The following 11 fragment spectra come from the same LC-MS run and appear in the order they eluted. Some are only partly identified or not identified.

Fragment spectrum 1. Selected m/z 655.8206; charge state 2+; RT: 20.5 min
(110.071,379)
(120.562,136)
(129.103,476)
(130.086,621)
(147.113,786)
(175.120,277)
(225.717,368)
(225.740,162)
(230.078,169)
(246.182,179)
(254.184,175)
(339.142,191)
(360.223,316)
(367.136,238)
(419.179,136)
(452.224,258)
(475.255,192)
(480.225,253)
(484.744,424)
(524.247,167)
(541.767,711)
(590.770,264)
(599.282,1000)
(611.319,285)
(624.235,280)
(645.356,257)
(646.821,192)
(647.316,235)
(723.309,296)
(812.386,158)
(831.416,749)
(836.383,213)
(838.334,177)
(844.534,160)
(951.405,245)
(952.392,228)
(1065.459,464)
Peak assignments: 147.113 is y1+ +K | 246.182 is y2+ +V | 360.223 is y3+ +N | 475.255 is y4+ +D | 645.356 is y6+ +AV | 831.416 is y8+ +GE | 484.744 is y9++ +H | 541.767 is y11++ +GG | 599.282 is y12++ +N(+0.98) | 480.225 is b5+ | 836.383 is b9+ | 951.405 is b10+ +D | 1065.459 is b11+ +N | 129.103 is y1-H2O+ | 130.086 is y1-NH3+ | 590.770 is y12-NH3++ | 452.224 is a5+ | 646.821 is p-H2O++ | 647.316 is p-NH3++ | 230.078 is DN internal | 367.136 is N(+0.98)GGH internal | 110.071 is immonium H
ID: IN(+0.98)GGHGEAVDNVK
Confidence: secure
Elemental formula: C54H87N17O21; Monoisotopic mass: 1309.6262 Da; Share of listed intensity explained: 73%; Backbone bonds with an ion: 9 of 12; Neutral mass: 1309.627 Da

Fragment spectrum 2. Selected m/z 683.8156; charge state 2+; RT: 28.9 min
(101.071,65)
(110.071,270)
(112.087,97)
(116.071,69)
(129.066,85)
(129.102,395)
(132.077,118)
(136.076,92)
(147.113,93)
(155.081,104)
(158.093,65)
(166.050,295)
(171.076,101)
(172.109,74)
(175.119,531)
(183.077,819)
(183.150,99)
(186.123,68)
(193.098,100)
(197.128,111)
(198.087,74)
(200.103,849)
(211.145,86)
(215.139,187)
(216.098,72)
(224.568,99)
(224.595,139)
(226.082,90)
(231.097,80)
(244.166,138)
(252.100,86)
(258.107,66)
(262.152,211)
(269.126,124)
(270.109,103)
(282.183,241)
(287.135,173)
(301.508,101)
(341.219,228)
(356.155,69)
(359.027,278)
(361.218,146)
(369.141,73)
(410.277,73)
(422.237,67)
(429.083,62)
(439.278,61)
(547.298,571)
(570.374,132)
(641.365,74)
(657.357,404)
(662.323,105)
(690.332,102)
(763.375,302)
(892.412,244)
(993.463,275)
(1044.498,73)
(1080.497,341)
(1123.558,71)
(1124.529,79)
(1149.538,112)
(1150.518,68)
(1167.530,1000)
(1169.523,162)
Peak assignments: 175.119 is y1+ +R | 262.152 is y2+ +S | 361.218 is y3+ +V | 547.298 is y4+ +W | 662.323 is y5+ +D | 763.375 is y6+ +T | 892.412 is y7+ +E | 993.463 is y8+ +T | 1080.497 is y9+ +S | 1167.530 is y10+ +S | 200.103 is b2+ +AQ | 287.135 is b3+ +S | 158.093 is y1-NH3+ | 183.077 is b2-NH3+ | 269.126 is b3-H2O+ | 270.109 is b3-NH3+ | 356.155 is b4-H2O+ | 172.109 is a2+ | 198.087 is QS-H2O internal | 216.098 is QS internal | 231.097 is TE internal | 101.071 is immonium Q | 112.087 is immonium R-NH3
ID: AQSSTETDWVSR
Confidence: secure
Elemental formula: C56H87N17O23; Monoisotopic mass: 1365.6161 Da; Share of listed intensity explained: 54%; Backbone bonds with an ion: 10 of 11; Protein's organism: Streptomyces peucetius; Neutral mass: 1365.617 Da; Cleavage: one end was not made by the enzyme

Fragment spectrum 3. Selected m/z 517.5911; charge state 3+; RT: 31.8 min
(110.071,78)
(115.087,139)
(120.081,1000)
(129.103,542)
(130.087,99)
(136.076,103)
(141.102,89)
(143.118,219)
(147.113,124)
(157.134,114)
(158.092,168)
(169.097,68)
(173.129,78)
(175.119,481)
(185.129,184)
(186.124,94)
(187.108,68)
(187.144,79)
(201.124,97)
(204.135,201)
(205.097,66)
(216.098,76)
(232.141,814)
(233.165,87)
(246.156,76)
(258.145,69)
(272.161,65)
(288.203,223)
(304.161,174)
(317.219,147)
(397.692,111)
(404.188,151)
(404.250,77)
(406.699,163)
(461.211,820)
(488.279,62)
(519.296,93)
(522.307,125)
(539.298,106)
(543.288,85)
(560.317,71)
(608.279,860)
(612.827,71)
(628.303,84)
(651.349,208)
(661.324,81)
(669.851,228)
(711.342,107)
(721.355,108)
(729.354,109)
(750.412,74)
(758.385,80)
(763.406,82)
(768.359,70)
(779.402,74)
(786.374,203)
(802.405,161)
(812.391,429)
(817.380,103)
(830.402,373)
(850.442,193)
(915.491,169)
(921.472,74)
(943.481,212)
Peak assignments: 175.119 is y1+ +R | 232.141 is y2+ +G | 404.188 is y4+ +GD | 461.211 is y5+ +G | 608.279 is y6+ +F | 628.303 is b5+ | 729.354 is b6+ +T | 830.402 is b7+ +T | 943.481 is b8+ +I | 158.092 is y1-NH3+ | 711.342 is b6-H2O+ | 812.391 is b7-H2O+ | 406.699 is b7-H2O++ | 129.103 is a1+ | 186.124 is a2+ | 802.405 is a7+ | 915.491 is a8+ | 205.097 is FG internal | 120.081 is immonium F
ID: (+57.02)-VGREETTIFGGDGR
Confidence: uncertain
Runners-up: VGREE(+57.02)TTIFGGDGR - outside chance; VGRE(+57.02)ETTIFGGDGR - outside chance
The site of the modification is ambiguous.
Neutral mass: 1549.751 Da

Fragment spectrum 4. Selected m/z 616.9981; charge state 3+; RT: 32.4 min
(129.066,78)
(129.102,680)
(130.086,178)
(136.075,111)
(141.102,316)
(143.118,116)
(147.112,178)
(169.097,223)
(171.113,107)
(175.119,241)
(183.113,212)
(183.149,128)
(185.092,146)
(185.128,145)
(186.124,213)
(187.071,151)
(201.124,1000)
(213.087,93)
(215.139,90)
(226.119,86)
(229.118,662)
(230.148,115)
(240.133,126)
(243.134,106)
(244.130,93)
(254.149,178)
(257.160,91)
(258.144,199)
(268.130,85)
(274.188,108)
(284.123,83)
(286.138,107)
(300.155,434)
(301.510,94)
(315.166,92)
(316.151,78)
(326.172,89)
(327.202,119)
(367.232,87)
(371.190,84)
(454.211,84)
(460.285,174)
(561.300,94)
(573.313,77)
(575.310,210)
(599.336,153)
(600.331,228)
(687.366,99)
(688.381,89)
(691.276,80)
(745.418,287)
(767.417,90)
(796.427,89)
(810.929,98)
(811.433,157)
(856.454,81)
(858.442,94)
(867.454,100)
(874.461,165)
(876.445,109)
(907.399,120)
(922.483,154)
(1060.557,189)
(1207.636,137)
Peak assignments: 147.112 is y1+ +K | 460.285 is y3+ +K(+57.02)Q | 575.310 is y4+ +D | 745.418 is y6+ +GI | 874.461 is y7+ +E | 1060.557 is y9+ +SV | 1207.636 is y10+ +F | 767.417 is y13++ +PTK | 810.929 is y14++ +S | 229.118 is b2+ +VE | 316.151 is b3+ +S | 876.445 is b8+ | 129.102 is y1-H2O+ | 130.086 is y1-NH3+ | 257.160 is y2-H2O+ | 258.144 is y2-NH3+ | 856.454 is y7-H2O+ | 858.442 is b8-H2O+ | 201.124 is a2+ | 268.130 is SPT-H2O internal | 286.138 is SPT internal | 300.155 is EGI internal | 327.202 is PTK internal | 561.300 is PTKFS internal | 811.433 is y14++ isotope
ID: VESPTKFSVEGIDK(+57.02)QK
Confidence: favoured
Neutral mass: 1847.972 Da

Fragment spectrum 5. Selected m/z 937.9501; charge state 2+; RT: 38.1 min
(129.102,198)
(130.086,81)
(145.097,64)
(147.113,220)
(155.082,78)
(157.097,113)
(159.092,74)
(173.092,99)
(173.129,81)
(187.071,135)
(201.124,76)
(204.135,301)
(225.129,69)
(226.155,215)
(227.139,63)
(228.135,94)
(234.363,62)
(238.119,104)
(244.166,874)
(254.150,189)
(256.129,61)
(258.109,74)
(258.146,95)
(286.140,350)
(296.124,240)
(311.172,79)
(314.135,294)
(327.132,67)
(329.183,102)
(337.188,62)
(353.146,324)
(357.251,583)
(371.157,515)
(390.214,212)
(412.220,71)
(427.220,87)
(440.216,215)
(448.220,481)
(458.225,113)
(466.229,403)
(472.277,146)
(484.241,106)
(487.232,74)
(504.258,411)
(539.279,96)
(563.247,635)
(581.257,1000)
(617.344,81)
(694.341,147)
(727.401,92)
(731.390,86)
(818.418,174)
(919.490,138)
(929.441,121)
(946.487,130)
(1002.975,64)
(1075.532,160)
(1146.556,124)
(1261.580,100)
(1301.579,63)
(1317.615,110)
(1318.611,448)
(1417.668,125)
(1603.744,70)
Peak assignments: 147.113 is y1+ +K | 204.135 is y2+ +G | 390.214 is y3+ +W | 504.258 is y4+ +N | 617.344 is y5+ +I | 731.390 is y6+ +N | 818.418 is y7+ +S | 946.487 is y8+ +Q | 1075.532 is y9+ +E | 1146.556 is y10+ +A | 1261.580 is y11+ +N(+0.98) | 1318.611 is y12+ +G | 1417.668 is y13+ +V | 1603.744 is y15+ +GE | 173.092 is b2+ +AT | 329.183 is b4+ +VG | 458.225 is b5+ +E | 129.102 is y1-H2O+ | 130.086 is y1-NH3+ | 487.232 is y4-NH3+ | 1301.579 is y12-NH3+ | 155.082 is b2-H2O+ | 254.150 is b3-H2O+ | 311.172 is b4-H2O+ | 440.216 is b5-H2O+ | 539.279 is b6-H2O+ | 145.097 is a2+ | 244.166 is a3+ | 929.441 is p-NH3++ | 157.097 is VG internal | 173.129 is TV-CO internal | 187.071 is GE internal | 201.124 is TV internal | 228.135 is NI internal | 258.109 is EQ internal | 258.146 is TVG internal | 286.140 is VGE internal | 159.092 is immonium W
ID: ATVGEVGN(+0.98)AEQSNINWGK
Confidence: secure
Elemental formula: C79H123N23O30; Monoisotopic mass: 1873.8806 Da; Share of listed intensity explained: 50%; Backbone bonds with an ion: 16 of 17; Protein's organism: Streptomyces peucetius; Neutral mass: 1873.886 Da

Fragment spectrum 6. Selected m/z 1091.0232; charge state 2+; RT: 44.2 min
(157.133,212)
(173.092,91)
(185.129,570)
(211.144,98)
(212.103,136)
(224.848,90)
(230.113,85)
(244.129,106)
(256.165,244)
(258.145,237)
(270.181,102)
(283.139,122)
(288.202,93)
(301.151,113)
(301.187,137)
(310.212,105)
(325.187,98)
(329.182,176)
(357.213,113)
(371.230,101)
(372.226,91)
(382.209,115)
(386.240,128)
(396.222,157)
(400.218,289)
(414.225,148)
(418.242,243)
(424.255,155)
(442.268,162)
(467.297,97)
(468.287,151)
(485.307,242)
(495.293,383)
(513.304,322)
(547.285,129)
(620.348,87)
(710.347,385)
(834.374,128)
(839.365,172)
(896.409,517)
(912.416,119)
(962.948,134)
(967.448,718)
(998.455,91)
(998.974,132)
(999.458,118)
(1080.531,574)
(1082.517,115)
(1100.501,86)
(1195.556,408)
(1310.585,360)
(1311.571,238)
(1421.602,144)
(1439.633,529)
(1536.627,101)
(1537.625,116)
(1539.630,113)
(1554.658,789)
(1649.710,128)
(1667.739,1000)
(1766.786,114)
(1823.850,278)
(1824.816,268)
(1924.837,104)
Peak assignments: 418.242 is y3+ +RDK | 547.285 is y4+ +E | 710.347 is y5+ +Y | 896.409 is y7+ +GE | 967.448 is y8+ +A | 1080.531 is y9+ +I | 1195.556 is y10+ +D | 1310.585 is y11+ +D | 1439.633 is y12+ +E | 1554.658 is y13+ +D | 1667.739 is y14+ +L | 834.374 is y14++ | 1766.786 is y15+ +V | 1823.850 is y16+ +G | 912.416 is y16++ | 962.948 is y17++ +T | 998.455 is y18++ +A | 185.129 is b2+ +LA | 256.165 is b3+ +A | 357.213 is b4+ +T | 513.304 is b6+ +GV | 1100.501 is b11+ | 244.129 is y2-H2O+ | 1421.602 is y12-H2O+ | 1536.627 is y13-H2O+ | 1537.625 is y13-NH3+ | 1649.710 is y14-H2O+ | 396.222 is b5-H2O+ | 495.293 is b6-H2O+ | 157.133 is a2+ | 485.307 is a6+ | 173.092 is AT internal | 212.103 is ATG-H2O internal | 230.113 is ATG internal | 258.145 is TGV internal | 270.181 is GVL internal | 301.151 is AATG internal | 329.182 is ATGV internal | 371.230 is TGVL internal
ID: LAATGVLDEDDIAGEYERDK isolated at M+1
Confidence: secure
Elemental formula: C92H146N24O37; Monoisotopic mass: 2179.0281 Da; Share of listed intensity explained: 75%; Backbone bonds with an ion: 15 of 19; Neutral mass: 2180.032 Da (M+1 peak)

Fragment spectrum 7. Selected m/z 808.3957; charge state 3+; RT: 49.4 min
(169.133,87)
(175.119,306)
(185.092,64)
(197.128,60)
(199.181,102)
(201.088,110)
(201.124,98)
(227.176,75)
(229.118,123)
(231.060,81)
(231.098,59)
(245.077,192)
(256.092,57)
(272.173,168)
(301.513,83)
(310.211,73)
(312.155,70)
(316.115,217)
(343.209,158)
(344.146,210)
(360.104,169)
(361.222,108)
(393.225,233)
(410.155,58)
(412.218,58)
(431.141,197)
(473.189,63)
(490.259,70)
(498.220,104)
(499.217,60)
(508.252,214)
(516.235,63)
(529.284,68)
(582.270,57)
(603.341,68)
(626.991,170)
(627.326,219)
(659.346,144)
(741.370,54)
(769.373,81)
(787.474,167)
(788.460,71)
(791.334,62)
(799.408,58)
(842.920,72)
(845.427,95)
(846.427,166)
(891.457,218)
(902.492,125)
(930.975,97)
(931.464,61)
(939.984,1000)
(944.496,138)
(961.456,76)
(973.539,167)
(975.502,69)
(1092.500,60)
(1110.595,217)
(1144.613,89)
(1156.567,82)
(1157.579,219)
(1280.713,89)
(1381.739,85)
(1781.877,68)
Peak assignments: 175.119 is y1+ +R | 361.222 is y3+ +SV | 490.259 is y4+ +E | 603.341 is y5+ +L | 787.474 is y7+ +AL | 902.492 is y8+ +D | 973.539 is y9+ +A | 1110.595 is y10+ +H | 1280.713 is y12+ +GL | 1381.739 is y13+ +T | 799.408 is y15++ +SE | 842.920 is y16++ +S | 1781.877 is y17+ +P | 891.457 is y17++ | 939.984 is y18++ +P | 975.502 is y19++ +A | 229.118 is b2+ +LD | 344.146 is b3+ +D | 473.189 is b4+ +E | 343.209 is y3-H2O+ | 930.975 is y18-H2O++ | 931.464 is y18-NH3++ | 201.124 is a2+ | 185.092 is PS internal | 199.181 is LL-CO internal | 201.088 is EA internal | 227.176 is LL internal | 231.060 is DD internal | 231.098 is ET internal | 245.077 is DE internal | 316.115 is DEA internal | 360.104 is DDE internal | 431.141 is DDEA internal | 498.220 is PPSSE internal
ID: LDDEAPPSSETGLHADALLESVR isolated at M+1
Confidence: secure
Elemental formula: C102H164N28O40; Monoisotopic mass: 2421.1660 Da; Share of listed intensity explained: 62%; Backbone bonds with an ion: 17 of 22; Neutral mass: 2422.165 Da (M+1 peak)

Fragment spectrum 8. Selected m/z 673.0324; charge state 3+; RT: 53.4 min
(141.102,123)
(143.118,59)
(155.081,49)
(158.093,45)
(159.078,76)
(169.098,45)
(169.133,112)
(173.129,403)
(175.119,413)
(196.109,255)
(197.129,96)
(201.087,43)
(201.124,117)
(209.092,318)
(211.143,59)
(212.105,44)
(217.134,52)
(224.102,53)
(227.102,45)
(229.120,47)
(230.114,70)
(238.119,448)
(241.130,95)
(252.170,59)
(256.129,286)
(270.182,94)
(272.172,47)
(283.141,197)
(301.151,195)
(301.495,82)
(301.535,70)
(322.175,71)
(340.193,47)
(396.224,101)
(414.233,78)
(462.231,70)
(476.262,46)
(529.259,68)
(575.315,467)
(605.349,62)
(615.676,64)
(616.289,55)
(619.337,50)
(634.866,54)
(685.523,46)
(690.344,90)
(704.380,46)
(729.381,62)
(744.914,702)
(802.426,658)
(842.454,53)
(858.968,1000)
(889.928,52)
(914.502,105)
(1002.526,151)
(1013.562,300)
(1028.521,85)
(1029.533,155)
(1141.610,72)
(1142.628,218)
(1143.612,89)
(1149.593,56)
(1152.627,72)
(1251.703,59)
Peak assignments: 175.119 is y1+ +R | 462.231 is y4+ +SAE | 575.315 is y5+ +I | 690.344 is y6+ +D | 1013.562 is y9+ +PLL | 634.866 is y11++ +VR | 744.914 is y13++ +GY | 802.426 is y14++ +D | 858.968 is y15++ +L | 301.151 is b2+ +DK(+57.02) | 414.233 is b3+ +L | 529.259 is b4+ +D | 158.093 is y1-NH3+ | 1152.627 is y10-NH3+ | 1251.703 is y11-NH3+ | 283.141 is b2-H2O+ | 396.224 is b3-H2O+ | 256.129 is b4-H2O++ | 159.078 is SA internal | 173.129 is IS-CO internal | 201.087 is AE internal | 201.124 is IS internal | 211.143 is PL internal | 229.120 is LD internal | 476.262 is GYVR internal
ID: DK(+57.02)LDGYVRPLLDISAER
Confidence: outside chance
Runners-up: (+57.02)-DKLDGYVRPLLDISAER - outside chance; D(+57.02)KLDGYVRPLLDISAER - outside chance
The site of the modification is ambiguous.
Neutral mass: 2016.075 Da

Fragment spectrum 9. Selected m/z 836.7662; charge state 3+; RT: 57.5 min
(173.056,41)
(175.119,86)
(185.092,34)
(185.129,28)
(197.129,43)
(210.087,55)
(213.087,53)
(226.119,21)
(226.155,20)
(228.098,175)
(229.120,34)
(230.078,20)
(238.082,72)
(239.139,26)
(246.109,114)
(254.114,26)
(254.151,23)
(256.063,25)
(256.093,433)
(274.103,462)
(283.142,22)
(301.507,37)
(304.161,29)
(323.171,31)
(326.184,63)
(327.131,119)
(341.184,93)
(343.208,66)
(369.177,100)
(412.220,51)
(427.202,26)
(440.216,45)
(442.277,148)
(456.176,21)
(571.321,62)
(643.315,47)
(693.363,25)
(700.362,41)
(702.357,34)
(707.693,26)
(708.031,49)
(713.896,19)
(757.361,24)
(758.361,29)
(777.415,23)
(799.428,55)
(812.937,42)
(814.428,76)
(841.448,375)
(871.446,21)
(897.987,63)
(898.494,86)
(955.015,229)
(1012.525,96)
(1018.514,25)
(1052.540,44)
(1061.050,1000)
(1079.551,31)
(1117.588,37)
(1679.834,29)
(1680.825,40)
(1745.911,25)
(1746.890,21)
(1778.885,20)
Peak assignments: 175.119 is y1+ +R | 343.208 is y3+ +PA | 442.277 is y4+ +V | 571.321 is y5+ +E | 700.362 is y6+ +E | 799.428 is y7+ +V | 898.494 is y8+ +V | 777.415 is y13++ | 812.937 is y14++ +A | 841.448 is y15++ +G | 897.987 is y16++ +I | 955.015 is y17++ +N | 1012.525 is y18++ +D | 1061.050 is y19++ +P | 1117.588 is y20++ +L | 173.056 is b2+ +DG | 274.103 is b3+ +T | 326.184 is y3-NH3+ | 1052.540 is y19-NH3++ | 256.093 is b3-H2O+ | 369.177 is b4-H2O+ | 246.109 is a3+ | 185.092 is PD-CO internal | 197.129 is VP internal | 213.087 is PD internal | 229.120 is EV internal | 230.078 is DN internal | 327.131 is PDN internal | 440.216 is LPDN internal
ID: DGTLPDNIGAQLREEVVEEVPAR isolated at M+1
Confidence: secure
Elemental formula: C106H175N31O39; Monoisotopic mass: 2506.2663 Da; Share of listed intensity explained: 75%; Backbone bonds with an ion: 16 of 22; Neutral mass: 2507.277 Da (M+1 peak)

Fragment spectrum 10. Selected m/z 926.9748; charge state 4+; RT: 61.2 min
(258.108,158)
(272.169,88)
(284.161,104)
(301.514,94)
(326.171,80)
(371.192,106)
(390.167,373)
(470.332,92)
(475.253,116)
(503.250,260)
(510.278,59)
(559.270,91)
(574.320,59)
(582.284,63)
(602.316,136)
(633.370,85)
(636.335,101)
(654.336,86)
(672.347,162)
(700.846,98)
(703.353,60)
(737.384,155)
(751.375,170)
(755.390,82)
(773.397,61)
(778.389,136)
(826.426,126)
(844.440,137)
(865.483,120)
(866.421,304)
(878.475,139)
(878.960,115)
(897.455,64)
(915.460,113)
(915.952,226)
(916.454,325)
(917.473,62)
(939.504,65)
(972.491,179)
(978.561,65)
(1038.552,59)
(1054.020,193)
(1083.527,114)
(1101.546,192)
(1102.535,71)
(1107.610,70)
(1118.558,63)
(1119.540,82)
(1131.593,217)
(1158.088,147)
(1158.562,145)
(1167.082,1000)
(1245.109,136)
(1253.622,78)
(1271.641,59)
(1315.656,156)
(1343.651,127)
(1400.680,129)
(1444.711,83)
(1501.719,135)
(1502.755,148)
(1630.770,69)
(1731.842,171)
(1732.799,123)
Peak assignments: 636.335 is y6+ | 737.384 is y7+ +T | 865.483 is y8+ +K | 1131.593 is y10+ +HE | 1343.651 is y12+ +PD | 1400.680 is y13+ +G | 700.846 is y13++ | 1501.719 is y14+ +T | 751.375 is y14++ | 1630.770 is y15+ +E | 1731.842 is y16+ +T | 866.421 is y16++ | 915.952 is y17++ +V | 972.491 is y18++ +L | 1054.020 is y19++ +Y | 1118.558 is y20++ +E | 1167.082 is y21++ +P | 778.389 is y21+++ | 1245.109 is y23++ +GV | 559.270 is b5+ | 672.347 is b6+ +L | 773.397 is b7+ +T | 844.440 is b8+ +A | 1101.546 is b11+ +AEG | 1271.641 is b13+ +LG | 1158.088 is y21-H2O++ | 1158.562 is y21-NH3++ | 284.161 is b3-H2O+ | 654.336 is b6-H2O+ | 755.390 is b7-H2O+ | 826.426 is b8-H2O+ | 897.455 is b9-H2O+ | 1083.527 is b11-H2O+ | 1253.622 is b13-H2O+ | 258.108 is QE internal | 326.171 is VPE internal | 371.192 is LQE internal | 390.167 is PEY internal | 503.250 is PEYL internal | 602.316 is PEYLV internal | 916.454 is y17++ isotope
ID: TSLQELTAAEGLGVPEYLVTETGPDHEKTFTAAAR isolated at M+2
Confidence: secure
Elemental formula: C162H256N42O57; Monoisotopic mass: 3701.8424 Da; Share of listed intensity explained: 77%; Backbone bonds with an ion: 21 of 34; Protein's organism: Streptomyces peucetius; Neutral mass: 3703.870 Da (M+2 peak)

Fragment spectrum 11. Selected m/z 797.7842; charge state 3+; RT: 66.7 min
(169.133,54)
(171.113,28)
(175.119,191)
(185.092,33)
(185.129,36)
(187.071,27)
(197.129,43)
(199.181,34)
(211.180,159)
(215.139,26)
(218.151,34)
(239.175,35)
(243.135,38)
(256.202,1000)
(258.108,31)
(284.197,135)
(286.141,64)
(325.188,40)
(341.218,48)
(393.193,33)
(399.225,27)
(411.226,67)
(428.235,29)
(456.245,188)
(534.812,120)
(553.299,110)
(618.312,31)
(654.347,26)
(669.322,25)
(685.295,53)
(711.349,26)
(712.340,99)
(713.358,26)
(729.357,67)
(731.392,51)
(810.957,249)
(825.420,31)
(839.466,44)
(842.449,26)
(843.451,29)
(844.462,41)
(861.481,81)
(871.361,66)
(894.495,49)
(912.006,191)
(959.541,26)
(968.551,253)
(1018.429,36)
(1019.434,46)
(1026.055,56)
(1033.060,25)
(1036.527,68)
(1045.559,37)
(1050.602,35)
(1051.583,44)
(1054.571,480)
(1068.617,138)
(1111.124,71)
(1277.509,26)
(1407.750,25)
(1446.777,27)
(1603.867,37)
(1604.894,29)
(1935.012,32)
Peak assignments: 175.119 is y1+ +R | 729.357 is y6+ | 842.449 is y7+ +L | 1068.617 is y9+ +LL | 534.812 is y9++ | 810.957 is y15++ | 861.481 is y16++ +T | 912.006 is y17++ +T | 968.551 is y18++ +L | 1026.055 is y19++ +D | 1054.571 is y20++ +G | 171.113 is b1+ +(+57.02)-L | 284.197 is b2+ +I | 341.218 is b3+ +G | 456.245 is b4+ +D | 428.235 is y3-H2O+ | 711.349 is y6-H2O+ | 712.340 is y6-NH3+ | 825.420 is y7-NH3+ | 1050.602 is y9-H2O+ | 1407.750 is y13-NH3+ | 1603.867 is y15-NH3+ | 959.541 is y18-H2O++ | 1045.559 is y20-H2O++ | 256.202 is a2+ | 169.133 is PV-CO internal | 185.129 is AL internal | 187.071 is GE internal | 197.129 is PV internal | 215.139 is LT internal | 286.141 is IGD internal | 325.188 is PVGA internal | 399.225 is IGDL internal | 553.299 is PVGALD internal
ID: (+57.02)-LIGDLTTPVGALDLLLPGERDR
Confidence: probable
Elemental formula: C105H179N29O34; Monoisotopic mass: 2390.3169 Da; Share of listed intensity explained: 75%; Backbone bonds with an ion: 11 of 21; Neutral mass: 2390.331 Da

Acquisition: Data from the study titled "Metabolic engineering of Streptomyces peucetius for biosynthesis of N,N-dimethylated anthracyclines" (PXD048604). Organism: Streptomyces peucetius subsp. caesius. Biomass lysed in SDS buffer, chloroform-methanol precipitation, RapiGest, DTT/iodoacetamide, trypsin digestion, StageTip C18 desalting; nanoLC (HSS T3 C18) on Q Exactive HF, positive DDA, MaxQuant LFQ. The proteins had been digested by trypsin. Note that the data were acquired on Q Exactive HF with HCD fragmentation.